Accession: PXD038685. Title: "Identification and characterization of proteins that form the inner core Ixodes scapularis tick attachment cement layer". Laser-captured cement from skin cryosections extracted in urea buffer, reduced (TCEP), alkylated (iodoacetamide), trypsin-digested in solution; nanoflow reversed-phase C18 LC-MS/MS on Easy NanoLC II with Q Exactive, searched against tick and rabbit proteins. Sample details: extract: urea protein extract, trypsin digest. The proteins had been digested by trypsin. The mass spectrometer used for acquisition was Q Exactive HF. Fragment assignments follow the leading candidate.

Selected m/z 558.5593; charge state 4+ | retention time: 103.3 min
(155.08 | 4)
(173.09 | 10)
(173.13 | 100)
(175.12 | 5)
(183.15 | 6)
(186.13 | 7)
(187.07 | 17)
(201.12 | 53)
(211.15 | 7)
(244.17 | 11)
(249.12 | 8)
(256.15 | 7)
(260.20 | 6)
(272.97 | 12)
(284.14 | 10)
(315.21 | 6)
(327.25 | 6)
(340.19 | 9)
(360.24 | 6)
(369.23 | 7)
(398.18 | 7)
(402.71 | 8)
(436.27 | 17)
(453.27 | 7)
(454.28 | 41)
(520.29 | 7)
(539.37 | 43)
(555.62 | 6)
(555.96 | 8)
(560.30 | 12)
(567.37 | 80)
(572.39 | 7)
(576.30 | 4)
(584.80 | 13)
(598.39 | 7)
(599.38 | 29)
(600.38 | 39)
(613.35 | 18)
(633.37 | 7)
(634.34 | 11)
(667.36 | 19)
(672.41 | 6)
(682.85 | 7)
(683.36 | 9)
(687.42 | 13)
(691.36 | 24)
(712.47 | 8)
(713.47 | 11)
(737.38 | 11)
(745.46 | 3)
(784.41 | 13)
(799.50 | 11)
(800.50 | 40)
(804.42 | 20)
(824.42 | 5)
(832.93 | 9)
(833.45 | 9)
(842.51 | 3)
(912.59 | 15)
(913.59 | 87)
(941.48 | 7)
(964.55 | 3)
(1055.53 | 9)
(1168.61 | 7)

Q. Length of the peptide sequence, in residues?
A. Its length is 18 residues.

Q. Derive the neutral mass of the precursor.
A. It is 2230.208 Da, since (m/z − 1.00728) × 4 gives that value.

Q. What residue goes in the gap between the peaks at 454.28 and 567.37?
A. Taking the difference yields 113.09, in agreement with leucine or isoleucine (L/I), residue mass 113.08.

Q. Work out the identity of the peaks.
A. 175.12 (b3-H2O^2), 249.12 (y2-H2O), 398.18 (internal PWN), 402.71 (y6^2), 436.27 (b4-H2O), 454.28 (b4), 520.29 (y4), 539.37 (a5), 555.62 (y13^3), 555.96 (y13^3 isotope), 567.37 (b5), 576.30 (y9-NH3^2), 584.80 (y9^2), 634.34 (y10^2), 667.36 (y5), 682.85 (y11-NH3^2), 683.36 (y11-NH3^2 isotope), 691.36 (y11^2), 784.41 (y12^2), 804.42 (y6), 824.42 (y13-NH3^2), 832.93 (y13^2), 941.48 (y7), 964.55 (b8), 1055.53 (y8), 1168.61 (y9)

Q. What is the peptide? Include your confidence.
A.
- RPLSLPWNVLNHHFRPFT: 0.99

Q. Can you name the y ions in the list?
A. y4, y5, y6, y7, y8, y9, y10, y11, y12 and y13.

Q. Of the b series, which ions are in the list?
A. b4, b5 and b8.

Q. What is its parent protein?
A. Hemelipoglycoprotein, putative (IscW_ISCW021709, B7Q406, Ixodes scapularis), residues 945 to 962 (shared; other genes: 3).